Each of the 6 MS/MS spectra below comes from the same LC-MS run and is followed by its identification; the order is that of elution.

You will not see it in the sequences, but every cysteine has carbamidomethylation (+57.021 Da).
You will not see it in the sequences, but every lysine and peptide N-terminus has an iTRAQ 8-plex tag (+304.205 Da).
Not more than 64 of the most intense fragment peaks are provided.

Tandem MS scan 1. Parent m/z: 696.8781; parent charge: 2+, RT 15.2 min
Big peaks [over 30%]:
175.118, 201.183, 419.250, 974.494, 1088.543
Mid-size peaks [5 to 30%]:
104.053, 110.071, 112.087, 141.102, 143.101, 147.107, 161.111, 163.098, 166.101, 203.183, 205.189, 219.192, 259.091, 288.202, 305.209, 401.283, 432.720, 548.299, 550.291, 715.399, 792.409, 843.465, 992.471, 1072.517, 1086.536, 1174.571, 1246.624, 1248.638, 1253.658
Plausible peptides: {"NMQNAEIIR": "confident"}
PTMs: only the fixed ones
Calculated mass: 1391.7498 Da
Bond coverage: 7 of 8
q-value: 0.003
Fragment assignments: {"M immonium": 104.053, "R-NH3 immonium": 112.087, "y1": 175.118, "y2": 288.202, "whole tag": 305.209, "y3": 401.283, "b1": 419.250, "b2": 550.291, "y6": 715.399, "b4": 792.409, "y7": 843.465, "y8": 974.494, "b6": 992.471, "b7-NH3": 1088.543}

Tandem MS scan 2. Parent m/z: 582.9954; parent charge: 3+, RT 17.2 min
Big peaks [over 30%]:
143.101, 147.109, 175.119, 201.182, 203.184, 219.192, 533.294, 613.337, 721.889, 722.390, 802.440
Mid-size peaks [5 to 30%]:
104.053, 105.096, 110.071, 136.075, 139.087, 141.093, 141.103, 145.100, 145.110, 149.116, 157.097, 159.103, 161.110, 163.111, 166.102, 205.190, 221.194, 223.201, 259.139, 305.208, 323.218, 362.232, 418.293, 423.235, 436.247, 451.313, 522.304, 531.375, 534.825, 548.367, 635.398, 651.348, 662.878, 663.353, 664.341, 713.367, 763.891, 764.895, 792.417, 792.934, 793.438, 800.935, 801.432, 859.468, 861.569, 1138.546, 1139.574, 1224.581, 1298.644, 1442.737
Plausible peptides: {"GGNMKEVFTR": "confident"}
PTMs: only the fixed ones
Calculated mass: 1745.9708 Da
Bond coverage: 7 of 9
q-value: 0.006
Fragment assignments: {"M immonium": 104.053, "y1": 175.119, "y2-NH3": 259.139, "b1": 362.232, "y3": 423.235, "y4": 522.304, "b3": 533.294, "b6++": 613.337, "y5": 651.348, "b7++": 662.878, "b4": 664.341}

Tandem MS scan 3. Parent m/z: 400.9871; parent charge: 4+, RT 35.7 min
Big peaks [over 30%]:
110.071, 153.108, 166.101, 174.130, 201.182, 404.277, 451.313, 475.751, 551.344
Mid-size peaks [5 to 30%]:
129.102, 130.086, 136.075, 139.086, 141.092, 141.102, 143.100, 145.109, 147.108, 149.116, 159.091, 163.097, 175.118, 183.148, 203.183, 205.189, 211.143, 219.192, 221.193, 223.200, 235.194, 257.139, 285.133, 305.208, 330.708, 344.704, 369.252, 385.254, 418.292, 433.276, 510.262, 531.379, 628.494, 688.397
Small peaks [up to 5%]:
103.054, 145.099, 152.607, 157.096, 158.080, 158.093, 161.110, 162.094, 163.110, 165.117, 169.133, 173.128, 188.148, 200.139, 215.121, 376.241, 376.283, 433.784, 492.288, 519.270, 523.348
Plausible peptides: {"VFHFDSIK": "confident"}
PTMs: only the fixed ones
Calculated mass: 1599.9234 Da
Bond coverage: 6 of 7
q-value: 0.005
Protein: Antithrombin-III (serpinC1, A0A4D6D1B9)
Taxon: Ctenopharyngodon idella
Fragment assignments: {"H immonium": 110.071, "whole tag": 305.208, "b3++": 344.704, "a1": 376.283, "b1": 404.277, "y1": 451.313, "b5++": 475.751, "b6-H2O++": 510.262, "b6++": 519.270, "a2": 523.348, "b2": 551.344, "b3": 688.397}

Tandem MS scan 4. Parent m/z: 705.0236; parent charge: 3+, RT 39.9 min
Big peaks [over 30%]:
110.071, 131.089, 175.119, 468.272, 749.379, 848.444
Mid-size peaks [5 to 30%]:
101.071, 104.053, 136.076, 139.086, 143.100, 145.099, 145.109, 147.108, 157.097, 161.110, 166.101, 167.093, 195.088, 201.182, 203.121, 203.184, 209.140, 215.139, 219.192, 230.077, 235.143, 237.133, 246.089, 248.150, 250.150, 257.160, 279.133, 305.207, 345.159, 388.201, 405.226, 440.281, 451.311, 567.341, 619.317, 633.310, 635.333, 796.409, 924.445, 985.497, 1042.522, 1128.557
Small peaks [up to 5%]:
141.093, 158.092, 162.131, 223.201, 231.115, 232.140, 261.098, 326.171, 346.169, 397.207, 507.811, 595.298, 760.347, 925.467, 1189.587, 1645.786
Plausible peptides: {"YVGGDQFGHVNMVMVR": "confident"}
PTMs: only the fixed ones
Calculated mass: 2112.0552 Da
Bond coverage: 11 of 15
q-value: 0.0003
Fragment assignments: {"Q immonium": 101.071, "M immonium": 104.053, "H immonium": 110.071, "Y immonium": 136.076, "internal VG": 157.097, "y1-NH3": 158.092, "internal GH-CO": 167.093, "y1": 175.119, "internal GH": 195.088, "internal MV-CO": 203.121, "internal HV-CO": 209.140, "internal GGD": 230.077, "internal MV": 231.115, "internal HV": 237.133, "internal NM": 246.089, "y2-NH3": 257.160, "internal VNM": 345.159, "y3-NH3": 388.201, "y3": 405.226, "a1": 440.281, "b1": 468.272, "b2": 567.341, "y10++": 595.298, "b9++": 633.310, "y5": 635.333, "y6": 749.379, "b5": 796.409, "y7": 848.444, "y8": 985.497, "y9": 1042.522, "b8": 1128.557, "y10": 1189.587, "y15": 1645.786}

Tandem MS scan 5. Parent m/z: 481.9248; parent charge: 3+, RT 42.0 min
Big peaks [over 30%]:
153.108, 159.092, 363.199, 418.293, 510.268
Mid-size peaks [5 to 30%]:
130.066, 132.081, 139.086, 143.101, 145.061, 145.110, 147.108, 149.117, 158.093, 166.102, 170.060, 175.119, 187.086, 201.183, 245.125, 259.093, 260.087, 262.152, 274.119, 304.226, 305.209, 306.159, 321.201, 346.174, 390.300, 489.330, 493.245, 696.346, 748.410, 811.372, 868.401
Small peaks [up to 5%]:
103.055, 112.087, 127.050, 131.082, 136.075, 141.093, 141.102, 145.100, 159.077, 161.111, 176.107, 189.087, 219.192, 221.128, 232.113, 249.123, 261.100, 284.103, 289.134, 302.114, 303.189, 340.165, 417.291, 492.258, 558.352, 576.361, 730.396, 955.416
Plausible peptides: {"LASGDWFTSR": "fairly confident"}
PTMs: only the fixed ones
Calculated mass: 1442.7461 Da
Bond coverage: 9 of 9
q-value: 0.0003
Fragment assignments: {"R-NH3 immonium": 112.087, "internal SG-H2O": 127.050, "internal AS-CO": 131.082, "internal SG": 145.061, "y1-NH3": 158.093, "internal AS": 159.077, "W immonium": 159.092, "y1": 175.119, "internal TS": 189.087, "internal FT-CO": 221.128, "y2-NH3": 245.125, "internal FT": 249.123, "internal SGD": 260.087, "y2": 262.152, "internal DW-CO": 274.119, "internal DW": 302.114, "y5-NH3++": 340.165, "y3-NH3": 346.174, "y3": 363.199, "a1": 390.300, "b1": 418.293, "b2": 489.330, "y4-H2O": 492.258, "y4-NH3": 493.245, "y4": 510.268, "b3-H2O": 558.352, "b3": 576.361, "y5": 696.346, "b5-H2O": 730.396, "b5": 748.410, "y6": 811.372, "y7": 868.401, "y8": 955.416}

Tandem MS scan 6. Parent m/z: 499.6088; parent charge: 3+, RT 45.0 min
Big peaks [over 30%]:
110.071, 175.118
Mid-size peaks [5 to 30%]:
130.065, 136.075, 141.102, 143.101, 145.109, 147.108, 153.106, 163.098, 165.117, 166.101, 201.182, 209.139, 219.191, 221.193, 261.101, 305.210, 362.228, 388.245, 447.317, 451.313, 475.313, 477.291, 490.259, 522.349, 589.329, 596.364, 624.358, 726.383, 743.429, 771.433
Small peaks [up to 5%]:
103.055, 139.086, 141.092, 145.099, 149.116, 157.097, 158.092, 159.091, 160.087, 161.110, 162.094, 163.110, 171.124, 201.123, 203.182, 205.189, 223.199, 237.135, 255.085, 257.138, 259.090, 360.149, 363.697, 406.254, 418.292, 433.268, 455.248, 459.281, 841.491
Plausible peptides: {"TAFFHVLSDR": "confident"}
PTMs: only the fixed ones
Calculated mass: 1495.8090 Da
Bond coverage: 7 of 9
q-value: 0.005
Fragment assignments: {"H immonium": 110.071, "y1-NH3": 158.092, "y1": 175.118, "internal LS": 201.123, "internal HV-CO": 209.139, "internal HV": 237.135, "whole tag": 305.210, "y3-NH3": 360.149, "y6++": 363.697, "b1": 406.254, "b2-H2O": 459.281, "b2": 477.291, "y4": 490.259, "y5": 589.329, "a3": 596.364, "b3": 624.358, "y6": 726.383, "b4": 771.433}

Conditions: The proteins had been digested by trypsin. Spectrometer: Q Exactive.